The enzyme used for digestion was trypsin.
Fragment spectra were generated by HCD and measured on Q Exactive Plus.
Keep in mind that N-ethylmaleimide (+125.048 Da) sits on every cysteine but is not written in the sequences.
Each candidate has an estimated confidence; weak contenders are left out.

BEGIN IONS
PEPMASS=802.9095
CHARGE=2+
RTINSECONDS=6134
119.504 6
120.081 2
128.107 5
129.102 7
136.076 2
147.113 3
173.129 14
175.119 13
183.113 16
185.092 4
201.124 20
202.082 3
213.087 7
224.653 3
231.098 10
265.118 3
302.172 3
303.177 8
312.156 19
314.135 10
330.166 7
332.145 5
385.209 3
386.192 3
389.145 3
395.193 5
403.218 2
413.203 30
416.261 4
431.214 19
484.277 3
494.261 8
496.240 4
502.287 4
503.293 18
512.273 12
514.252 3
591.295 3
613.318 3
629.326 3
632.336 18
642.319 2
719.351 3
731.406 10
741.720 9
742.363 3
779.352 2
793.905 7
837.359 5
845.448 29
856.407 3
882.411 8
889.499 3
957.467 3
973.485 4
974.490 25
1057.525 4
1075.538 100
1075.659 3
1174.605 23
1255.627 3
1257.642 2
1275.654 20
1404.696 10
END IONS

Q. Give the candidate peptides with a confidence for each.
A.
1. VTETVTENVESLQR [high]

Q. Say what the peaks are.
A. [(175.119, "y1"), (303.177, "y2"), (416.261, "y3"), (503.293, "y4"), (632.336, "y5"), (731.406, "y6"), (845.448, "y7"), (974.490, "y8"), (1075.538, "y9"), (1174.605, "y10"), (1275.654, "y11"), (1404.696, "y12"), (201.124, "b2"), (330.166, "b3"), (431.214, "b4"), (973.485, "b9"), (957.467, "y8-NH3"), (1057.525, "y9-H2O"), (1257.642, "y11-H2O"), (629.326, "y11-H2O++"), (183.113, "b2-H2O"), (312.156, "b3-H2O"), (413.203, "b4-H2O"), (512.273, "b5-H2O"), (613.318, "b6-H2O"), (742.363, "b7-H2O"), (856.407, "b8-H2O"), (173.129, "a2"), (302.172, "a3"), (403.218, "a4"), (793.905, "p-H2O++"), (213.087, "internal TE-H2O"), (231.098, "internal TE"), (314.135, "internal TET-H2O"), (332.145, "internal TET")]

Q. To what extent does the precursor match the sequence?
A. A theoretical m/z of 802.9099 puts the error at -0.5 ppm.

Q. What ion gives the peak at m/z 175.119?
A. That peak, m/z 175.119, is y1: the last residue (R), charge 1+.

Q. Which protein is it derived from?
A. Muscle-specific protein 300 kDa, isoform G (Msp300, M9MRJ4), residues 2427 to 2440.

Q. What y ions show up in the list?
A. y1, y2, y3, y4, y5, y6, y7, y8, y9, y10, y11 and y12.